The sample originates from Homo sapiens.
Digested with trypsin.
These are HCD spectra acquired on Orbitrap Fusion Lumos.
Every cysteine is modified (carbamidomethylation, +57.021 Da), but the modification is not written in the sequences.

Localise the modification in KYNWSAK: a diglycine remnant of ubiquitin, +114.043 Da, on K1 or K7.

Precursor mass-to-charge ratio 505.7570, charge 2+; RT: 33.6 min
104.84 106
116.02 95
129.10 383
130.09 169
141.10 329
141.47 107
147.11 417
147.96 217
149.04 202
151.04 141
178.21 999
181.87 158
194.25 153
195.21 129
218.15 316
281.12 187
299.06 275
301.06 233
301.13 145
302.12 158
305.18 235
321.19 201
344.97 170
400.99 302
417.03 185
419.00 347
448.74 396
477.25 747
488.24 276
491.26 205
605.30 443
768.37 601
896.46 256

The signal assigned to y1+ at 147.11, y2+ at 218.15 and y6+ at 768.37 is compatible with K1 and not with K7. The position is K1, as in K[+114.0429]YNWSAK.

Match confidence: 0.99
Peak assignments: y1+ 147.11; y2+ 218.15; y3+ 305.18; y4+ 491.26; y5+ 605.30; y6+ 768.37; y1-H2O+ 129.10; y1-NH3+ 130.09